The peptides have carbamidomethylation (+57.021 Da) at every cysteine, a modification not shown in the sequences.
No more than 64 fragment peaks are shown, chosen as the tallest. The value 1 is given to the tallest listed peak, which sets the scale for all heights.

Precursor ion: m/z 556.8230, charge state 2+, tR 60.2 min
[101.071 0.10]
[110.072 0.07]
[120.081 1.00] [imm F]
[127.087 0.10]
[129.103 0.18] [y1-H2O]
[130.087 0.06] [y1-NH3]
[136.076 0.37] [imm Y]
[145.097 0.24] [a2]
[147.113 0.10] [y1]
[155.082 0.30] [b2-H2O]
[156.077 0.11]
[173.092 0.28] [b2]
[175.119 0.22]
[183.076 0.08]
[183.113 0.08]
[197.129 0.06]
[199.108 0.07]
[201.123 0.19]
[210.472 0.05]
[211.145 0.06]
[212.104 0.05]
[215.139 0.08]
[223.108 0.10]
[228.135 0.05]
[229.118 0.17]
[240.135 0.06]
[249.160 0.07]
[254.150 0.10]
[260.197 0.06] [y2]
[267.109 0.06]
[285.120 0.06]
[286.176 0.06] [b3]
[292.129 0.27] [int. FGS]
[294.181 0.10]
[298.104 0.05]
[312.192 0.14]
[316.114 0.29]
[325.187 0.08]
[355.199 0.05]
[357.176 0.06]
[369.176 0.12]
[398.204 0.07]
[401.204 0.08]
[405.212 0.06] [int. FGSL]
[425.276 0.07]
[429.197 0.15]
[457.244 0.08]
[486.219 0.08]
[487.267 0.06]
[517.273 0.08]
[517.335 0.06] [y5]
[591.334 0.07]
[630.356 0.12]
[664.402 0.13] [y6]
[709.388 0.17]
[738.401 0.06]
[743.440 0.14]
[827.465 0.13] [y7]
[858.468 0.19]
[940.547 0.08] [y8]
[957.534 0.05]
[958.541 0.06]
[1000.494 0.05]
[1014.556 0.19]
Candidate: TALYFGSLIK [99%]
PTMs: none | Chemical formula: C54H85N11O14 | Monoisotopic mass: 1111.6277 Da | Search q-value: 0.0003 | Precursor neutral mass: 1111.631 Da | Stretches of unproven order: T1-A2, G6-L8

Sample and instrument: Organism(s): Actinia fragacea. The digestion used trypsin. The fragmentation method was HCD, and the measurements were made on Q Exactive HF.